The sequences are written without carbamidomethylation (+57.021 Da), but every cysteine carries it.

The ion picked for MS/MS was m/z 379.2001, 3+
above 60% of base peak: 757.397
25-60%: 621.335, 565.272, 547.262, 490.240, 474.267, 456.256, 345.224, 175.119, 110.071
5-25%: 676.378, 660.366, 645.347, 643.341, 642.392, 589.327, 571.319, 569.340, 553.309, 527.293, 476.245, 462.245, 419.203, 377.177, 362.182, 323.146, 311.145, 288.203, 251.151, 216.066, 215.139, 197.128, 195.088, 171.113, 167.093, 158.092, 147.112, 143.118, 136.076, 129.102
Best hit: EIHGAGPEGLR
Conf.: 0.99
Modified residues: none
Precursor mass error: +0.3 ppm
Intensity explained: 62%
Bonds covered: 5 of 10
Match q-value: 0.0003
Measured neutral mass: 1134.578 Da
Stretches of unproven order: E1-G6
Peaks accounted for: 110.071 imm H; 143.118 GL-CO internal; 158.092 y1-NH3; 167.093 HG-CO internal; 171.113 GL internal; 175.119 y1; 195.088 HG internal; 215.139 a2; 251.151 IH internal; 288.203 y2; 323.146 HGAG internal; 345.224 y3; 362.182 b3-H2O; 419.203 b4-H2O; 456.256 y4-H2O; 474.267 y4; 490.240 b5-H2O; 547.262 b6-H2O; 553.309 y5-H2O; 565.272 b6; 571.319 y5

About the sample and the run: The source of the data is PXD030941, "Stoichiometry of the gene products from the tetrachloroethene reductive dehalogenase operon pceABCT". Peptides were generated by digestion with trypsin. Instrument for these spectra: Orbitrap Exploris 480.